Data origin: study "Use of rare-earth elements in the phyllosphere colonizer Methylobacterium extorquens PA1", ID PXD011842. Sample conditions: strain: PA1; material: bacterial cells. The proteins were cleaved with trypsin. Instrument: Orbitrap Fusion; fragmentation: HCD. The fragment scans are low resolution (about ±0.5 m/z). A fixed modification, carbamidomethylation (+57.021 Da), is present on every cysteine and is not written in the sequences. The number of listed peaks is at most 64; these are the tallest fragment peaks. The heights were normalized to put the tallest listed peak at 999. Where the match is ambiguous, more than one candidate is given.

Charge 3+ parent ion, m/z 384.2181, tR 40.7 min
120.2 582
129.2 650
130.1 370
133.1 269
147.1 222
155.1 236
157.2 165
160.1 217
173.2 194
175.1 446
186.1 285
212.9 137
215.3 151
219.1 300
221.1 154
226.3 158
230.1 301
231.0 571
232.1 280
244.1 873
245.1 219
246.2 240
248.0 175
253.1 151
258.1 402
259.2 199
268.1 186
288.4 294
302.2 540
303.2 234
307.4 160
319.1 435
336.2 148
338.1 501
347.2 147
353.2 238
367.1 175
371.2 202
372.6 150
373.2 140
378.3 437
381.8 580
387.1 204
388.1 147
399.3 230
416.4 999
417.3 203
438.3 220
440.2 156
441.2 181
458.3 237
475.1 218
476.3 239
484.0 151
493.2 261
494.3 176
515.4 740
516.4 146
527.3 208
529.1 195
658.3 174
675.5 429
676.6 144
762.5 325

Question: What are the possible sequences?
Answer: QFLSCVLRK (confidence 0.99)

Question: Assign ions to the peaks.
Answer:
120.2 → F immonium
129.2 → y1-18
147.1 → y1
258.1 → y4(2+) or b2-18
319.1 → b5(2+)
338.1 → y5(2+)
378.3 → precursor-18(3+)
381.8 → y6(2+)
399.3 → y3-17
416.4 → y3
417.3 → y3 M+1
438.3 → y7(2+)
476.3 → b4
515.4 → y4
516.4 → y4 M+1
675.5 → y5
676.6 → y5 M+1
762.5 → y6